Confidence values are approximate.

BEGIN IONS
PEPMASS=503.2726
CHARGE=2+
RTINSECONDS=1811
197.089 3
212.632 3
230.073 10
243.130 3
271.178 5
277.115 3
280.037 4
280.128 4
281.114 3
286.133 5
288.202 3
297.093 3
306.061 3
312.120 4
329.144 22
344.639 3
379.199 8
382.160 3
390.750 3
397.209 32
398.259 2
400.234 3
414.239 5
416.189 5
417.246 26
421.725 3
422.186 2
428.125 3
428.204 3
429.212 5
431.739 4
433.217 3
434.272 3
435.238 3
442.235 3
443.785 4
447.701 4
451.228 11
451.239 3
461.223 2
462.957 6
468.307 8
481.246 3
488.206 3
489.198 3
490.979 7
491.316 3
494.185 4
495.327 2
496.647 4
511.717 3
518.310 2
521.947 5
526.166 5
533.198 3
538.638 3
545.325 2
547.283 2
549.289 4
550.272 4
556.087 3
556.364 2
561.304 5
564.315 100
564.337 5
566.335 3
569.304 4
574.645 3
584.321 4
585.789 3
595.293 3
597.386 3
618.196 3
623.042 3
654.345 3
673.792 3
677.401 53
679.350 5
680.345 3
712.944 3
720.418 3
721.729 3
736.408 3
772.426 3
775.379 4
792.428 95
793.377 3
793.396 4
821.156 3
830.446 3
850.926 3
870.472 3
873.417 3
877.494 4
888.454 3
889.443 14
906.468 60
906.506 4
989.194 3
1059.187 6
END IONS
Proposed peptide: VNDIFERI
Assignment confidence: 99%
Modifications: none; Formula: C45H72N12O14; Intensity explained: 55%; Cleavages seen: 6 of 7; Order not shown by the fragments: R7-I8
Peak assignments:
564.315 y4
792.428 y6
906.468 y7
677.401 y5
417.246 y3
329.144 b3
889.443 y7-NH3
271.178 y2-NH3
429.212 b7-NH3²⁺
414.239 a4
312.120 b3-NH3
433.217 int(FER)
888.454 y7-H2O
442.235 b4
288.202 y2
197.089 b2-NH3
547.283 y4-NH3

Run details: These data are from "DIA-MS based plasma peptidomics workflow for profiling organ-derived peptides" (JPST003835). The sample originates from Mus musculus. Recorded for this sample: material: muscle; extract: endogenous peptide extract. No protease digestion was performed before the peptides were measured. MS instrument: timsTOF HT.